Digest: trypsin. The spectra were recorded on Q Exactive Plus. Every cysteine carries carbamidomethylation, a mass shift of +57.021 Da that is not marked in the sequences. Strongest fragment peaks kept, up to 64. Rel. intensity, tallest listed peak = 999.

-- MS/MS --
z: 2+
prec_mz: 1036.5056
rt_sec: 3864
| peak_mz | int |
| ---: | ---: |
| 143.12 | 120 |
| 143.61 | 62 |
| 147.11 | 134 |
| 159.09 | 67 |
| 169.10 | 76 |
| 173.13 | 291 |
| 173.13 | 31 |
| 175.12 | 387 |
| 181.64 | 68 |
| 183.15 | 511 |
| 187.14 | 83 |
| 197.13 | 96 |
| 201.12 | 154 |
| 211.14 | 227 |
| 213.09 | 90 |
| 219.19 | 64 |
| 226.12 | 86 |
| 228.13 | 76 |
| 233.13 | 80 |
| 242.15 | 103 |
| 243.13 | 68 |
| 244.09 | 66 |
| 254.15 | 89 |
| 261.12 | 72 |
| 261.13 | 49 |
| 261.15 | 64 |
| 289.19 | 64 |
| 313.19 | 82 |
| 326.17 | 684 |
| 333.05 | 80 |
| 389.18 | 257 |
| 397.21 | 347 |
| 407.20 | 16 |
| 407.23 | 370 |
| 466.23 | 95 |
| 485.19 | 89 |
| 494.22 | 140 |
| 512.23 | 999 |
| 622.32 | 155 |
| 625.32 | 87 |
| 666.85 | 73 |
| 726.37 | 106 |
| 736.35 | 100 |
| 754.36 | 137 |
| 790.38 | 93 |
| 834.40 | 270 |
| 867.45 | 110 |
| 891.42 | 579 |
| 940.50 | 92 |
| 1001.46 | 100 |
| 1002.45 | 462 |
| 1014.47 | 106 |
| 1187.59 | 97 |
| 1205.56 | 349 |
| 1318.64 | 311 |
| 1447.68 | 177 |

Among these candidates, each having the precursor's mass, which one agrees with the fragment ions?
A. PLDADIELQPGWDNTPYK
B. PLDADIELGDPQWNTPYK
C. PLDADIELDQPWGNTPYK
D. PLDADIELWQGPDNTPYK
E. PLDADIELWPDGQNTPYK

Answer: D, PLDADIELWQGPDNTPYK. How many b and y ions does each candidate match? 13 for A, 13 for B, 13 for C, 15 for D and 13 for E.

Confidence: near certain, 99%
Fragment matches:
147.11,y1
407.23,y3
622.32,y5
834.40,y7
891.42,y8
1205.56,y10
1318.64,y11
1447.68,y12
211.14,b2
326.17,b3
397.21,b4
512.23,b5
625.32,b6
754.36,b7
867.45,b8
1001.46,y9-H2O
1002.45,y9-NH3
494.22,b5-H2O
736.35,b7-H2O
183.15,a2
726.37,a7
213.09,internal-PD
233.13,internal-PY-CO
243.13,internal-IE
261.12,internal-PY
159.09,imm(W)